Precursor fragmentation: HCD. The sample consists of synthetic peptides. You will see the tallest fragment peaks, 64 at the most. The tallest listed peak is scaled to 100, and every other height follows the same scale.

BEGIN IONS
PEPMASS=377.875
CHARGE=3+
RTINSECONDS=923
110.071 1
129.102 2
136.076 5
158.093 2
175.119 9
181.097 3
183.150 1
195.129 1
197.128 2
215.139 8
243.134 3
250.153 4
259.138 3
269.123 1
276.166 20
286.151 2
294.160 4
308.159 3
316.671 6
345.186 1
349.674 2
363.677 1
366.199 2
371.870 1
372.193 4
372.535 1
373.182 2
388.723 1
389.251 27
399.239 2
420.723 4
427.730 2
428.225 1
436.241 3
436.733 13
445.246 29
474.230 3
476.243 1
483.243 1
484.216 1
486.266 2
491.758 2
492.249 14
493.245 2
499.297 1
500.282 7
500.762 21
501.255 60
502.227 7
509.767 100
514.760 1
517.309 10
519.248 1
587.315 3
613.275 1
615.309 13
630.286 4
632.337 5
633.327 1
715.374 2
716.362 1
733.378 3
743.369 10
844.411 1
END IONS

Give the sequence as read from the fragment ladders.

Charge 3+ and m/z 377.875 put the neutral mass of the precursor at 1130.603 Da.

The y series goes from the C-terminus, and its starting value is water plus a proton (19.018):
y1 175.119: +156.101 = R
y2 276.166: +101.047 = T
y3 389.251: +113.085 = L/I
y4 517.309: +128.058 = Q
y6 733.378: +216.069 = a mass that would fit D + T, or E + S
Final y -> MH+: 398.23 = an open gap

The b series goes from the N-terminus, and its starting value is a proton (1.007):
b2 243.134: +242.127 = a mass that would fit E + L/I, or K + N
b3 399.239: +156.105 = R
b4 486.266: +87.027 = S
b5 615.309: +129.043 = E
b6 743.369: +128.060 = Q
Taking water and the last b ion from MH+ leaves 370.23 = an open gap

That gives [gap 242.127]RSEQLTR; these steps do not settle the rest. Each L may be isoleucine.

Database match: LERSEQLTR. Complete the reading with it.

242.127 Da is LE, whose residues add up to 242.127.
Total: 1130.604 Da calculated, 1130.603 Da from the precursor.

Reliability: 0.99
Fragment matches:
158.093,y1-NH3
175.119,y1
195.129,y3++
215.139,a2
243.134,b2
250.153,y4-H2O++
259.138,y2-NH3
276.166,y2
286.151,int. ER
308.159,b5++
363.677,b6-NH3++
371.870,precursor-H2O+++
373.182,int. ERS
389.251,y3
399.239,b3
436.241,y7-H2O++
436.733,y7-NH3++
445.246,y7++
486.266,b4
499.297,y4-H2O
500.282,y4-NH3
500.762,y8-H2O++
501.255,y8-NH3++
502.227,int. ERSE
509.767,y8++
517.309,y4
587.315,a5
615.309,b5
715.374,y6-H2O
716.362,y6-NH3
733.378,y6
743.369,b6